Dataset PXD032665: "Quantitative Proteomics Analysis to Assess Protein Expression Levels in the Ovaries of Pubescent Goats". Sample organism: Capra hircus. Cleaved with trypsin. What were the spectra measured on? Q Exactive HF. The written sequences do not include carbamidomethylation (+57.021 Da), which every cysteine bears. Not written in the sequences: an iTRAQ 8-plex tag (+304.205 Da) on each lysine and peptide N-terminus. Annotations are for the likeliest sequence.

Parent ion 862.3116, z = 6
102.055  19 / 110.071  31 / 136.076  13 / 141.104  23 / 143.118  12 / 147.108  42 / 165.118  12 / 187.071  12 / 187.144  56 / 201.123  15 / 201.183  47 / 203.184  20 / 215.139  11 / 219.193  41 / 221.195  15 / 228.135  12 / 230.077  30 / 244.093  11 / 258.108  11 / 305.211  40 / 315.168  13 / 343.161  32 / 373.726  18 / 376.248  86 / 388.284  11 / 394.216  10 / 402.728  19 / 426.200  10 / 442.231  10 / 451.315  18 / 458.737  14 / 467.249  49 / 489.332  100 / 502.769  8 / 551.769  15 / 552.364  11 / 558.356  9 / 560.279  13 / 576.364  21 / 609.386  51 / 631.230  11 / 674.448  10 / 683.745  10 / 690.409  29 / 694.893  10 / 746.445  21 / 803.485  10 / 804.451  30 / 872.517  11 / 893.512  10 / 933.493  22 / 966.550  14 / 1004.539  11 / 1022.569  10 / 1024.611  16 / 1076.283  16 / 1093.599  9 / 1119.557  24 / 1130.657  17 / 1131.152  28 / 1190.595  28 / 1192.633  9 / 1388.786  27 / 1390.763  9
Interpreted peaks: 451.315 = y1; 552.364 = y2; 609.386 = y3; 746.445 = y4; 373.726 = y4^2; 893.512 = y5; 1022.569 = y6; 1093.599 = y7; 1388.786 = y10; 694.893 = y10^2; 1024.611 = y13^2; 376.248 = b1; 489.332 = b2; 576.364 = b3; 690.409 = b4; 804.451 = b5; 933.493 = b6; 1004.539 = b7; 1119.557 = b8; 1190.595 = b9; 502.769 = y6-18^2; 558.356 = b3-18; 187.071 = int. AD; 187.144 = int. TL-28; 201.123 = int. IS; 215.139 = int. TL; 228.135 = int. NL; 230.077 = int. DGG; 244.093 = int. NE; 258.108 = int. ADA; 315.168 = int. ISN; 343.161 = int. LDGG; 674.448 = int. AGLK; 102.055 = E immonium; 110.071 = H immonium; 136.076 = Y immonium; 305.211 = intact tag
Peptide candidates: {"AISNNEADAVTLDGGLVYEAGLKPNNLKPVVAEFHGTK": 0.90}
Modifications: only the fixed ones
Chemical formula: C203[13C]28H375N59[15N]4O69
Mass error: -6.4 ppm
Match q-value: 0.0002
Measured neutral mass: 5167.826 Da